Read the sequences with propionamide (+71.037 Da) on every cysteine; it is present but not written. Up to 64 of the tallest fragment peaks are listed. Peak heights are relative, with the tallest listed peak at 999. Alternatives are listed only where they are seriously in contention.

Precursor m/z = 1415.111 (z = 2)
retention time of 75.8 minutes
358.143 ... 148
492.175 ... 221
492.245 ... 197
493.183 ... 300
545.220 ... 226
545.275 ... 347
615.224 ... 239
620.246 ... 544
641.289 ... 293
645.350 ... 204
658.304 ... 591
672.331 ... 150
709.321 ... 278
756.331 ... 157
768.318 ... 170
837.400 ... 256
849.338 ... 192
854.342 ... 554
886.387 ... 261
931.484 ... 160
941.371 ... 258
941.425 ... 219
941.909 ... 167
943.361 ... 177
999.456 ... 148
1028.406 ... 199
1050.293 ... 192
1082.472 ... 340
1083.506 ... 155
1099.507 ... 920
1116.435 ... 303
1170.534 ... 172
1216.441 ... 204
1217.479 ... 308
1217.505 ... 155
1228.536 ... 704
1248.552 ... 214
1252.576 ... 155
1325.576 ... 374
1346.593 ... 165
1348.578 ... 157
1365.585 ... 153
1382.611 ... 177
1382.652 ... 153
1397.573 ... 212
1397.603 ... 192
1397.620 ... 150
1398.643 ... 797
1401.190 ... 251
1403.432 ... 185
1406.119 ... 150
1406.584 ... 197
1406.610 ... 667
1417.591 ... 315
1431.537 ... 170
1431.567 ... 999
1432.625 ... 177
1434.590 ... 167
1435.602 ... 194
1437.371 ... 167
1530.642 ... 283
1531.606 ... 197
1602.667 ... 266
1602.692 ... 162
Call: NSVDELNNNVEAVSQTSSSSFQYM[+15.9949]Y
Probability: 0.99
Close rivals: none found
Mods: oxidation on M24
Calculated mass: 2828.2083 Da
Intensity explained: 46%
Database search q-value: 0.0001
Source protein: Fibrinogen beta chain (FGB, P02675)
Neutral mass: 2828.207 Da
Specificity: one end was not made by the enzyme
Marked peaks: [(492.175, "y3"), (545.220, "b5"), (620.246, "y4"), (641.289, "b6-NH3"), (658.304, "b6"), (854.342, "y6"), (886.387, "b8"), (941.371, "y7"), (1028.406, "y8"), (1082.472, "b10-NH3"), (1099.507, "b10"), (1228.536, "b11"), (1398.643, "b13"), (1406.119, "parent-H2O^2"), (1406.610, "parent-NH3^2"), (1431.567, "y12"), (1530.642, "y13")]

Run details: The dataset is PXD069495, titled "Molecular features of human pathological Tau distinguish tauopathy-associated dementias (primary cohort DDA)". The sample derives from Homo sapiens. The sample: material: cerebral cortex; clinical group: Alzheimer disease; extract: sarkosyl-insoluble fraction. Proteolysis was carried out with trypsin. Which instrument? timsTOF Pro.